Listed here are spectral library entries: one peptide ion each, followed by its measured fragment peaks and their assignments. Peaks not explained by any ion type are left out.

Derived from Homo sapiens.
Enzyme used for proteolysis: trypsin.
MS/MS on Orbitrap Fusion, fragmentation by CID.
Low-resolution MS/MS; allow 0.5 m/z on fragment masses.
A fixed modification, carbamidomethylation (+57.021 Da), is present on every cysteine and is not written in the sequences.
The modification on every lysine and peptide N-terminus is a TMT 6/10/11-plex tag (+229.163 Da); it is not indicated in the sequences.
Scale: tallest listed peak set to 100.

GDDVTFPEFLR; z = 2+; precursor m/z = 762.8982
401.88 52 b2+
402.77 9 b2+ M+1
434.90 12 y3+
516.88 73 b3+
517.92 14 b3+ M+1
615.85 6 b4+
643.86 10 y5-NH3+
660.96 9 y5+
662.00 5 y5+ M+1
909.03 6 y7+
1008.14 100 y8+
1009.14 60 y8+ M+1
1090.07 17 b8+
1091.05 5 b8+ M+1
1105.20 7 y9-H2O+
1123.17 90 y9+
1124.15 46 y9+ M+1
1238.17 5 y10+
1350.28 7 b10+
Posterior probability: 95%

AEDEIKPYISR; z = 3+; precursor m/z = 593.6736
429.90 11 b2+
544.86 79 b3+
545.82 23 b3+ M+1
552.90 41 y7++
572.42 65 b6++
587.68 8 precursor-H2O+++
617.49 100 y8++
634.94 27 y5+
635.88 11 y5+ M+1
673.90 24 b4+
675.45 11 y9++
702.46 25 b8++
739.47 8 y10++
758.99 19 b9++
786.96 7 b5+
802.52 43 b10++
Posterior probability: 99%

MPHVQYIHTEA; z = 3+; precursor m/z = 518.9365
446.35 16 b9+++
489.56 13 b10+++
512.74 100 precursor-H2O+++
618.40 10 b8++
Posterior probability: 98%